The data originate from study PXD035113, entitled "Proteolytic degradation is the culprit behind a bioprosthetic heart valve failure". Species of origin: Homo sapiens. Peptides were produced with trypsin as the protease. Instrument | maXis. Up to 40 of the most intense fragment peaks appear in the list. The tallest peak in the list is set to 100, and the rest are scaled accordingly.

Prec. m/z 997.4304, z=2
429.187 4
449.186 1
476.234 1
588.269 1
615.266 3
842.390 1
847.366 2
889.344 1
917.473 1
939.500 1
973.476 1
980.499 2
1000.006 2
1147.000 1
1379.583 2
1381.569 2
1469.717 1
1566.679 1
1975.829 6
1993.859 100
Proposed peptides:
1) NWQWGGLTC[Carbamidomethyl]DHYEEAK [strong]
PTMs: carbamidomethylation on C9; Theoretical neutral mass: 1992.8425 Da; Precursor mass error: +1.9 ppm; Cleavages seen: 5 of 15; Measured neutral mass: 1992.846 Da
Peak identities: 476.234 -> y4 | 1379.583 -> y12 | 847.366 -> y14(2+) | 429.187 -> b3 | 615.266 -> b4 | 842.390 -> b7